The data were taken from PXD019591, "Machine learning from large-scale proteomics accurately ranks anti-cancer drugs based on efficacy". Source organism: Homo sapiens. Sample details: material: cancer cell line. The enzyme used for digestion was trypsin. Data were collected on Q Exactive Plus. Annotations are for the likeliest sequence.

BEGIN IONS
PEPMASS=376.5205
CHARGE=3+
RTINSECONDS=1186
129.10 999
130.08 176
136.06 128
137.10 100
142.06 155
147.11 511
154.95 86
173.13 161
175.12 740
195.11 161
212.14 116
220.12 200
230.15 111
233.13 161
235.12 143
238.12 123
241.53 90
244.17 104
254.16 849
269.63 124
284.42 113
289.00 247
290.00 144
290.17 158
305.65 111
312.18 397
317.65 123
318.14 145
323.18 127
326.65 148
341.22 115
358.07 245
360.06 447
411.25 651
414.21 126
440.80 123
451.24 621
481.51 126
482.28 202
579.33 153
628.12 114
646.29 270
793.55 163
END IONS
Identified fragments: 175.12 [y1 +R]; 312.18 [y2 +H]; 411.25 [y3 +V]; 482.28 [y4 +A]; 579.33 [y5 +P]; 290.17 [y5(2+)]; 254.16 [b2 +RP]; 233.13 [y4-NH3(2+)]; 323.18 [b3-H3PO4]; 451.24 [b4-H3PO4]
Shortlist: {"RPS[+79.9663]QPAVHR": 0.99}
Molecular formula: C44H75N18O15P | Monoisotopic mass: 1126.5397 Da | Precursor error: -0.0 ppm | Matched intensity: 39% | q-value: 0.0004 | Protein: Elongator complex protein 6 (ELP6, Q0PNE2) | Protein's organism: Homo sapiens | Order not fixed by the main ion series: R1-P2, S3-Q4